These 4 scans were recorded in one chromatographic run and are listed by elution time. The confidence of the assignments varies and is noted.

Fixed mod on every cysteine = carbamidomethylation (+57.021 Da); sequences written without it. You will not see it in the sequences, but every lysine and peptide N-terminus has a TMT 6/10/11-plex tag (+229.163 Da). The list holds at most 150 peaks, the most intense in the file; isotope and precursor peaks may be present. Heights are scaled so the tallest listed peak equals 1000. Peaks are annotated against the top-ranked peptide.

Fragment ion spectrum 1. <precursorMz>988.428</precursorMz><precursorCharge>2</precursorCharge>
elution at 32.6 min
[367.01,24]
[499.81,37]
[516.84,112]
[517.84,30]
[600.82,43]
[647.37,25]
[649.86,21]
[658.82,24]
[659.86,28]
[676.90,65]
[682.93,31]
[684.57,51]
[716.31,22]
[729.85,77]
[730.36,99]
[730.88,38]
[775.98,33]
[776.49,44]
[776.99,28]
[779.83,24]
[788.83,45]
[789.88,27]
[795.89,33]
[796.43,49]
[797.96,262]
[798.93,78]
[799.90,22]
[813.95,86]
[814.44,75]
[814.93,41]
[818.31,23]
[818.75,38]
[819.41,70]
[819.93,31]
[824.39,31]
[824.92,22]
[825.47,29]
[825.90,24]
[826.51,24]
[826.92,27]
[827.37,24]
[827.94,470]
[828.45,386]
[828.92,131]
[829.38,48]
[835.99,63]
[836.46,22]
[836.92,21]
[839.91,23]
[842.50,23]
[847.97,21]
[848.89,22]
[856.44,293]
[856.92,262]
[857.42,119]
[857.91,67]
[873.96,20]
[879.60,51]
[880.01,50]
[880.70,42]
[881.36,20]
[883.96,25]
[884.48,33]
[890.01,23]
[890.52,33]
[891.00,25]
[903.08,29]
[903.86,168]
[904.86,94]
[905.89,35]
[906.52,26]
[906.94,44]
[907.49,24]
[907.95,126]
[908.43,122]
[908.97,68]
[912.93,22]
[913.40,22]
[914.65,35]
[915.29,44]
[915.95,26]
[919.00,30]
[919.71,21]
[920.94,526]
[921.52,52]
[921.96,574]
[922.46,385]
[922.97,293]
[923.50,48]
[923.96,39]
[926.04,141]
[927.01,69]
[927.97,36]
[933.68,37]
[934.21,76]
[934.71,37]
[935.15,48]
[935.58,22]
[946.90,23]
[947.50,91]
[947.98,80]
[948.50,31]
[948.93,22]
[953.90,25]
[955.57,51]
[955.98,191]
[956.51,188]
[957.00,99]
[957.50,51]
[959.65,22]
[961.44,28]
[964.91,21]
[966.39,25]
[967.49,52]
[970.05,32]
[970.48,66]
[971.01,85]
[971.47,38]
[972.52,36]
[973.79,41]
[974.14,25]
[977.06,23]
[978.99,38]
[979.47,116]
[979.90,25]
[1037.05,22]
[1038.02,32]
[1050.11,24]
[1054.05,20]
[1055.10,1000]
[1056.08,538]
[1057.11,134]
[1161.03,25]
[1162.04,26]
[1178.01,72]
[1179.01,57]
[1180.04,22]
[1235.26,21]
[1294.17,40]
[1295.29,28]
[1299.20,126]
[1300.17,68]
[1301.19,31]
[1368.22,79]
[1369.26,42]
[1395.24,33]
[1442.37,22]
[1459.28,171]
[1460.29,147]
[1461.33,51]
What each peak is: y5 at 516.84, y6 +C at 676.90, y8 +PM(+15.99) at 920.94, y9 +E at 1050.11, y10 +Q at 1178.01, b1 +H at 367.01, b4 +SQT at 682.93, b5 +D at 797.96, b6 +Q at 926.04, b7 +E at 1055.10, b9 +PM(+15.99) at 1299.20, b10 +C at 1459.28, b12^2 +PV at 827.94, b13^2 +G at 856.44, b14^2 +M at 921.96, y8-NH3 at 903.86, b6-H2O at 907.95, y5 M+1 at 517.84, b5 M+1 at 798.93, y8-NH3 M+1 at 904.86, b6 M+1 at 927.01, b7 M+1 at 1056.08, y10 M+1 at 1179.01, b9 M+1 at 1300.17, b10 M+1 at 1460.29
Leading candidate: HSQTDQEPM(+15.99)CPVGMN, very likely, 85%; HSQTDQEP(+15.99)MCPVGMN, long shot, 10%
PTMs: oxidation on M9
Protein: Collagen alpha-2(IV) chain (COL4A2, P08572)
Order taken from the database: S2-T4, P8-M9, P11-V12

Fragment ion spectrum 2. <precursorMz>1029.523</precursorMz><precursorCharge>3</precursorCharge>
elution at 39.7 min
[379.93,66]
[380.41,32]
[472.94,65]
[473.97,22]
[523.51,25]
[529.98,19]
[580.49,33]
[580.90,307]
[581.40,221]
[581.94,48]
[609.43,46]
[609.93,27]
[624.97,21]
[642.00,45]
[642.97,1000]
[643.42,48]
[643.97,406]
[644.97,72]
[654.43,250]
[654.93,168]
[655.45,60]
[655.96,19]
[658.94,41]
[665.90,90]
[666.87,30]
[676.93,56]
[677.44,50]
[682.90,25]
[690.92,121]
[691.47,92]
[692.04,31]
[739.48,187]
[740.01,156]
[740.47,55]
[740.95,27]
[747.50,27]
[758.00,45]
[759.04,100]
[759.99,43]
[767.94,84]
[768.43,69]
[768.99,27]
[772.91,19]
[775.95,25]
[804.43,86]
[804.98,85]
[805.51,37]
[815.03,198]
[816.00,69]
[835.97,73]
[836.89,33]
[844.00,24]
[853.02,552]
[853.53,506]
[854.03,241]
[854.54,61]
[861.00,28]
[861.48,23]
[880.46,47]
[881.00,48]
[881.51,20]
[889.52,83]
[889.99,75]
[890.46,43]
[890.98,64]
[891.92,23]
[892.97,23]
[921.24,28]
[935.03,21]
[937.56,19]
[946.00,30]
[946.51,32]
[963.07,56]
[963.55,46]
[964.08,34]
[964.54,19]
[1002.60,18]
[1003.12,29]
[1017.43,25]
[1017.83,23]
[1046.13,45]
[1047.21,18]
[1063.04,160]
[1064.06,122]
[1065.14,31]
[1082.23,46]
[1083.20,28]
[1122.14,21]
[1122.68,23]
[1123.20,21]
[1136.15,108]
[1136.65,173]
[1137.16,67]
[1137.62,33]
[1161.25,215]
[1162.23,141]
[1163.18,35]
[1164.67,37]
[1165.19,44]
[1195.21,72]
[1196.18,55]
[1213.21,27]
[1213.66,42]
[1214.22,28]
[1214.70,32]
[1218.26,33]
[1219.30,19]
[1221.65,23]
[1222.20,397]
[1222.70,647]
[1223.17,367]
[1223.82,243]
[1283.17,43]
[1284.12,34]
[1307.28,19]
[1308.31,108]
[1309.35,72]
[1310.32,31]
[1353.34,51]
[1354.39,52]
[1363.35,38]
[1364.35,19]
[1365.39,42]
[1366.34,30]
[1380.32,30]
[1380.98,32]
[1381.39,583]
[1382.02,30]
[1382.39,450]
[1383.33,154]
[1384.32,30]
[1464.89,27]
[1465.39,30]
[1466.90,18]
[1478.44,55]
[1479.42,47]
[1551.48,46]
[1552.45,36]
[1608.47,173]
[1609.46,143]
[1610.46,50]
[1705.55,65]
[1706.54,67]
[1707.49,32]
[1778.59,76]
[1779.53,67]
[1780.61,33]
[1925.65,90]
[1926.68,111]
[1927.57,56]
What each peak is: y2 +PK at 472.94, y3 +G at 529.98, y4 +P(+15.99) at 642.97, y5 +D at 758.00, y6 +G at 815.03, y9 +GPI at 1082.23, y10 +P(+15.99) at 1195.21, y11 +P(+15.99) at 1308.31, y11^2 at 654.43, y12 +G at 1365.39, y13 +P(+15.99) at 1478.44, y13^2 at 739.48, y14^2 +G at 767.94, y16 +P(+15.99)G at 1705.55, y16^2 at 853.02, y18 +GY at 1925.65, b6 at 1046.13, b7 +D at 1161.25, b7^2 at 580.90, b8 +G at 1218.26, b9 +Y at 1381.39, b9^2 at 690.92, b11 +P(+15.99)G at 1551.48, b12 +G at 1608.47, b12^2 at 804.43, b14 +P(+15.99)G at 1778.59, b14^2 at 889.52, b19^2 at 1136.65, b21^2 +GD at 1222.70, b9-H2O at 1363.35, b3 or y14-H2O^2 at 759.04, y2 M+1 at 473.97, y6 M+1 at 816.00, b6 M+1 at 1047.21, y9 M+1 at 1083.20, b7 M+1 at 1162.23, y10 M+1 at 1196.18, b8 M+1 at 1219.30, y11 M+1 at 1309.35, b9-H2O M+1 at 1364.35, y12 M+1 at 1366.34, y13 M+1 at 1479.42, b11 M+1 at 1552.45, b12 M+1 at 1609.46, y16 M+1 at 1706.54, b14 M+1 at 1779.53, y18 M+1 at 1926.68
Leading candidate: KGDTGEDGYP(+15.99)GGP(+15.99)GP(+15.99)P(+15.99)GPIGDP(+15.99)GPK, likely, 65%; KGDTGEDGYP(+15.99)GGP(+15.99)GPP(+15.99)GP(+15.99)IGDP(+15.99)GPK, long shot, 5%; anything else, long shot, 30%

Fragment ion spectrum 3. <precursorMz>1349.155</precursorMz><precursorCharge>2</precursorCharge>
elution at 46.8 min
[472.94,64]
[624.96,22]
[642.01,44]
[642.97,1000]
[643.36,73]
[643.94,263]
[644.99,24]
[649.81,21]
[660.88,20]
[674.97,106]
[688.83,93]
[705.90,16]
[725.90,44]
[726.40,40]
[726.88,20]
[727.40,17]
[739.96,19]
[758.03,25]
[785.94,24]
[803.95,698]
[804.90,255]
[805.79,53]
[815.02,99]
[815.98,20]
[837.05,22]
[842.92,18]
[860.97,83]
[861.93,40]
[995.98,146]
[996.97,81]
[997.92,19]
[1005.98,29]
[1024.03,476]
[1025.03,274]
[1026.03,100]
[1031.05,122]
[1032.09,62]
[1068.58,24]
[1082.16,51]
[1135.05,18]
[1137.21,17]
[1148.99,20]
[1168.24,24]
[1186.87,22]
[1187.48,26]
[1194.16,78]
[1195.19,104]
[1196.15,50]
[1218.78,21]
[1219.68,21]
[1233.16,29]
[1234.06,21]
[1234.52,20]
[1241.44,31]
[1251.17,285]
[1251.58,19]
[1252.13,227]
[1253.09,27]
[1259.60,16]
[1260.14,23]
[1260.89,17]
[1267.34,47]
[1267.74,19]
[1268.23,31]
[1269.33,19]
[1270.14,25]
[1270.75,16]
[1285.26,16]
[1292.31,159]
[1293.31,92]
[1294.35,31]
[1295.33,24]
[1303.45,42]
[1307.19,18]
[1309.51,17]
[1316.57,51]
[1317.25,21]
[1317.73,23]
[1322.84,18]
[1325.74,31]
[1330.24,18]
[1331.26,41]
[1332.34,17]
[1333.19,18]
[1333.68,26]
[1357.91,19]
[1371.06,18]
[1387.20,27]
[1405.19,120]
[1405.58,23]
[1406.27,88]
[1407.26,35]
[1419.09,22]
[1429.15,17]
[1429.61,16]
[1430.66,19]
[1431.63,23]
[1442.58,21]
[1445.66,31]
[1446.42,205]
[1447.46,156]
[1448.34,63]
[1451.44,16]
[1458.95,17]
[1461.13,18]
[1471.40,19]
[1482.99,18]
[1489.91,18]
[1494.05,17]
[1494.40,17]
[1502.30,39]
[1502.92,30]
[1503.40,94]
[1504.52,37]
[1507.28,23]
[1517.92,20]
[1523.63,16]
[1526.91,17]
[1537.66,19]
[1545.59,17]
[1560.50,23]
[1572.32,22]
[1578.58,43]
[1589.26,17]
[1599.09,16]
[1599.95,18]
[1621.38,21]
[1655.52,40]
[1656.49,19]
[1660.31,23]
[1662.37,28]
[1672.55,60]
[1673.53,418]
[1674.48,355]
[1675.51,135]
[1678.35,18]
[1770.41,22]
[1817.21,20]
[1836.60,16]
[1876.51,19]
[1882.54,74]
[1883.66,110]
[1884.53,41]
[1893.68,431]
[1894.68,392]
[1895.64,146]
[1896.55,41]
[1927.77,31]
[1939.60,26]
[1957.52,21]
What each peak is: y2 +PK at 472.94, y4 +P(+15.99)G at 642.97, y5 +D at 758.03, y6 +G at 815.02, y9 +GPI at 1082.16, y10 +P(+15.99) at 1195.19, y11 +P at 1292.31, y12^2 +G at 674.97, y13 +P at 1446.42, y14 +G at 1503.40, y15 +G at 1560.50, y16 +P(+15.99) at 1673.53, y16^2 at 837.05, y18 +GY at 1893.68, b5 at 688.83, b6 +D at 803.95, b7 +G at 860.97, b8 +Y at 1024.03, b10 +P(+15.99)G at 1194.16, b11 +G at 1251.17, b13 +PG at 1405.19, b14 +P at 1502.30, b18 at 1882.54, b19 +G at 1939.60, y4-H2O at 624.96, y16-H2O at 1655.52, b6-H2O at 785.94, b8-H2O at 1005.98, b11-H2O at 1233.16, b13-H2O at 1387.20, a8 at 995.98, b6 M+1 at 804.90, y6 M+1 at 815.98, b7 M+1 at 861.93, b8 M+1 at 1025.03, y10 M+1 at 1196.15, b11-H2O M+1 at 1234.06, y11 M+1 at 1293.31, y13 M+1 at 1447.46, y14 M+1 at 1504.52, y16 M+1 at 1674.48, y18 M+1 at 1894.68
Leading candidate: GDTGEDGYP(+15.99)GGPGPP(+15.99)GPIGDP(+15.99)GPK, likely, 70%; anything else, long shot, 30%

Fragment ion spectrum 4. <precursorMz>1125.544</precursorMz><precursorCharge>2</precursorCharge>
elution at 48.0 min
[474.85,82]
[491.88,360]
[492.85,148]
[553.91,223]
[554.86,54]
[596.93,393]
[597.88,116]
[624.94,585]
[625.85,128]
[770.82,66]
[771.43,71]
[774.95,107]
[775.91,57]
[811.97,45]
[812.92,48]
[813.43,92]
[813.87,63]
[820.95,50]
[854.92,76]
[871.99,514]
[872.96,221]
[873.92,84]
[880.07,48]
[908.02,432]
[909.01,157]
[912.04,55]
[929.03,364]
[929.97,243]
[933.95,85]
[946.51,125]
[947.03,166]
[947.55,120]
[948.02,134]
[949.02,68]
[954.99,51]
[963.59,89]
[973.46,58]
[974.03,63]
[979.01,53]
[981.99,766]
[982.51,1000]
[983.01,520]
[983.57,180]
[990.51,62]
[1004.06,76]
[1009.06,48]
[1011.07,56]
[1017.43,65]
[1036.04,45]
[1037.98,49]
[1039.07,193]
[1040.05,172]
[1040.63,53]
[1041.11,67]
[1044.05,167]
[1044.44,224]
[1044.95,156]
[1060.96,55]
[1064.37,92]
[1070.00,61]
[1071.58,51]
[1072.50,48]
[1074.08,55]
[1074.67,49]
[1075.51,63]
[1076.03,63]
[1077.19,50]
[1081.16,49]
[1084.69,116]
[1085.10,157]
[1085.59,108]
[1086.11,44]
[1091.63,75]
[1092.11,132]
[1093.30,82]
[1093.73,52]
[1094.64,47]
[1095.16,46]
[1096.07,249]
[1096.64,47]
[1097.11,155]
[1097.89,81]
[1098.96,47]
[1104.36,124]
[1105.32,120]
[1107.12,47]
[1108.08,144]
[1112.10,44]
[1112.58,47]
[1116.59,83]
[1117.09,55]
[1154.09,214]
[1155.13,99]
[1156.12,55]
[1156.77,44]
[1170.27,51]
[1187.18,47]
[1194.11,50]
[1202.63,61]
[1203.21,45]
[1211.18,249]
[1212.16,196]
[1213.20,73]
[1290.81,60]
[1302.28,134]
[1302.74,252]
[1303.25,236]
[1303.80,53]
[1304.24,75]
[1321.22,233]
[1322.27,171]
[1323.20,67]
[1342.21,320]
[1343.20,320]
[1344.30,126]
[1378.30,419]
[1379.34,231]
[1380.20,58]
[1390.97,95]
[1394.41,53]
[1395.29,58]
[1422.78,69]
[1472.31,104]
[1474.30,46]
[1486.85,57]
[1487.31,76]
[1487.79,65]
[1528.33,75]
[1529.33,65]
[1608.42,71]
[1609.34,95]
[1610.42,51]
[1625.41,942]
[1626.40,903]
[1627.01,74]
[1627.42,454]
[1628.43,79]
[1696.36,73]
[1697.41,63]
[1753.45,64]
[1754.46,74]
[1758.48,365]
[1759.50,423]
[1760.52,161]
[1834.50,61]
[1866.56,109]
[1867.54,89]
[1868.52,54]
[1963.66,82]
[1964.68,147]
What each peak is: y4 at 491.88, y7 +PGE at 774.95, y8 +P at 871.99, y9 +G at 929.03, y11 +PQ at 1154.09, y12 +G at 1211.18, y13 +M at 1342.21, y15 +GE at 1528.33, y16 +P at 1625.41, y17 +A at 1696.36, y18 +G at 1753.45, y19 +P(+15.99) at 1866.56, y20 +P at 1963.66, y20^2 at 982.51, b4 at 553.91, b5 +A at 624.94, b8 +PGE at 908.02, b9 +M at 1039.07, b10 +G at 1096.07, b12 +PQ at 1321.22, b13 +G at 1378.30, b17 at 1758.48, y4-NH3 at 474.85, y8-NH3 at 854.92, y9-NH3 at 912.04, y12-NH3 at 1194.11, y16-NH3 at 1608.42, b12-H2O at 1303.25, a8 at 880.07, a9 at 1011.07, a5 or y12-H2O^2 at 596.93, y4 M+1 at 492.85, b4 M+1 at 554.86, b5 M+1 at 625.85, y7 M+1 at 775.91, y8 M+1 at 872.96, b8 M+1 at 909.01, y9 M+1 at 929.97, y11 M+1 at 1155.13, y12 M+1 at 1212.16, b12 M+1 at 1322.27, y13 M+1 at 1343.20, b13 M+1 at 1379.34, y15 M+1 at 1529.33, y16 M+1 at 1626.40, y17 M+1 at 1697.41, y18 M+1 at 1754.46, b17 M+1 at 1759.50, y19 M+1 at 1867.54
Leading candidate: GPP(+15.99)GAPGEMGPQGPPGEP(+15.99)GFR, likely, 70%; anything else, long shot, 30%

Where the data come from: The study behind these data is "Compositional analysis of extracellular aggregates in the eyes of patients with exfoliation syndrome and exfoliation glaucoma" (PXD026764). Species: Homo sapiens. The enzyme used for digestion was trypsin. Instrument: Orbitrap Fusion (fragmentation by CID). Expect fragment mass errors of up to 0.5 m/z.